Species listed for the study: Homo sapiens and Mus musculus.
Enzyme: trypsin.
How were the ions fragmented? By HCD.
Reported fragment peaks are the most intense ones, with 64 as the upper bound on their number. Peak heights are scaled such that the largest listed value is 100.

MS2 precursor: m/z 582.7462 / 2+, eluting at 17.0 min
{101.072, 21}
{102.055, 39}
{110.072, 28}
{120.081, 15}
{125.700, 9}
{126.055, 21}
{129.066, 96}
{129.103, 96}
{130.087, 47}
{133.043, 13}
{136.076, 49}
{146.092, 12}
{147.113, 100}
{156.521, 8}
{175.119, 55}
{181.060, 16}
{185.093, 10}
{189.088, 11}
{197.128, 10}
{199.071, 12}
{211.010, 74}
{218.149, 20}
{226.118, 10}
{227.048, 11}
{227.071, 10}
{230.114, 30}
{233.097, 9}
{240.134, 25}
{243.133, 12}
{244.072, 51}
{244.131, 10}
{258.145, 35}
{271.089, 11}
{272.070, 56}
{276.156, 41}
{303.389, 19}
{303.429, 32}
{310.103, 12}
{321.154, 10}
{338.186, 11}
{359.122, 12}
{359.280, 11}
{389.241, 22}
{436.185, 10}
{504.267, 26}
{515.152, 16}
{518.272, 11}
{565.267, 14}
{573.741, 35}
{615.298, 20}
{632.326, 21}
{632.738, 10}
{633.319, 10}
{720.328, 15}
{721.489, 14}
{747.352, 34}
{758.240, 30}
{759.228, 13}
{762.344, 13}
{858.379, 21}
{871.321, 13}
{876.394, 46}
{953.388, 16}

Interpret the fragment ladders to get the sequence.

The precursor ion (m/z 582.7462, charge 2+) has a neutral mass of 1163.478 Da.

y series, read from the C-terminus, beginning at water plus a proton (19.018):
y1 147.113: +128.095 = K
y2 276.156: +129.043 = E
y3 389.241: +113.085 = L/I
y4 504.267: +115.026 = D
y5 632.326: +128.059 = Q
y6 747.352: +115.026 = D
y7 876.394: +129.042 = E
MH+ - last y ion: 288.09 = perhaps C(+57.02) + Q (order unknown)

Sequence with mass gaps: <gap 288.09>EDQDLEK. Mass does not tell L from I, so L stands for either.

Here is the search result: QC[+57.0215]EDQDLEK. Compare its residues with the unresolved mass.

288.09 Da is QC[+57.0215], whose residues add up to 288.089.
The peptide's calculated mass is 1163.476 Da.

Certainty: firm, 99%
Fragment ions: 101.07 a(1) | 102.06 E immonium | 129.10 y(1)-H2O | 130.09 y(1)-NH3 | 133.04 C(cam) immonium | 147.11 y(1) | 258.15 y(2)-H2O | 271.09 b(2)-H2O | 272.07 b(2)-NH3 | 276.16 y(2) | 359.12 int DQD | 389.24 y(3) | 504.27 y(4) | 515.15 b(4)-H2O | 573.74 precursor-H2O^2+ | 615.30 y(5)-NH3 | 632.33 y(5) | 747.35 y(6) | 758.24 b(6)-H2O | 759.23 b(6)-NH3 | 858.38 y(7)-H2O | 871.32 b(7)-H2O | 876.39 y(7)